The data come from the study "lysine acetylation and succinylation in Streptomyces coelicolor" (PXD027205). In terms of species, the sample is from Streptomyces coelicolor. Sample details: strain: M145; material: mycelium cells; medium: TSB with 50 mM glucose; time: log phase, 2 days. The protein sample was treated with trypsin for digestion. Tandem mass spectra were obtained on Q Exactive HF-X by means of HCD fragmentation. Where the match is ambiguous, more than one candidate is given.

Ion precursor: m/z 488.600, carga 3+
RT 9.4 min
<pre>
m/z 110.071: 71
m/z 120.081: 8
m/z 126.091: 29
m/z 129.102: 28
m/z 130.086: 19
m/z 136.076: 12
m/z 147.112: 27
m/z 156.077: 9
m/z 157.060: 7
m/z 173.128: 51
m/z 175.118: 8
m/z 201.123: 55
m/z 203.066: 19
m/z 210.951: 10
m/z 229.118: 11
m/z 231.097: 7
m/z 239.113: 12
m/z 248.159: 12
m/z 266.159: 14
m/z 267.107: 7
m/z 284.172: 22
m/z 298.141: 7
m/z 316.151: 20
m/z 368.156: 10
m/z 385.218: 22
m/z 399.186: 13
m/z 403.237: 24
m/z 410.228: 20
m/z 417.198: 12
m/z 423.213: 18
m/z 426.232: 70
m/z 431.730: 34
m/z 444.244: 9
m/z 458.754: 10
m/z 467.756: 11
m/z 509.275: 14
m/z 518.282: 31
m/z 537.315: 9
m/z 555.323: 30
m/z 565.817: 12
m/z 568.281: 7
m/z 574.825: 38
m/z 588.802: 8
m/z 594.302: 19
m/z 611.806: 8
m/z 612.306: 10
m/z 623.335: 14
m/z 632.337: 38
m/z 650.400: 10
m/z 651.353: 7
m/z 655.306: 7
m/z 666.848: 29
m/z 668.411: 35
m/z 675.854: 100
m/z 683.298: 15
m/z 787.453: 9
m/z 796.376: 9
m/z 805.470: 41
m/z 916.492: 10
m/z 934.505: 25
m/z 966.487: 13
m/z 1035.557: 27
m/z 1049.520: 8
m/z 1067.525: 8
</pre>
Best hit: ISDLTEHLK(ac)THK, 99%
Modified residues: acetylation on K9
Chemical formula: C64H106N18O21
Explained intensity: 74%
Cleavages seen: 11 of 11
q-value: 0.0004
Protein match: Small ribosomal subunit protein uS15 (rpsO, O86655)
Residues: 36-47
Precursor neutral mass: 1462.778 Da
Ion assignments: immonium H (110.07), immonium K(ac)-NH3 (126.09), y1-H2O (129.10), y1-NH3 (130.09), y1 (147.11), a2 (173.13), b2 (201.12), internal-SD (203.07), internal-DL (229.12), internal-TE (231.10), internal-TH (239.11), y2-H2O (266.16), internal-EH (267.11), y2 (284.17), b3-H2O (298.14), b3 (316.15), internal-TEH (368.16), y3 (385.22), y6++ (403.24), internal-SDLT (417.20), y7-H2O++ (458.75), y7++ (467.76), y8-H2O++ (509.28), y8++ (518.28), y4-H2O (537.32), y4 (555.32), y9-H2O++ (565.82), y9++ (574.83), y10-H2O++ (623.34), y10++ (632.34), y5-H2O (650.40), y11-H2O++ (666.85), y5 (668.41), y11++ (675.85), y6-H2O (787.45), b7 (796.38), y6 (805.47), y7-H2O (916.49), y7 (934.51), y8 (1035.56)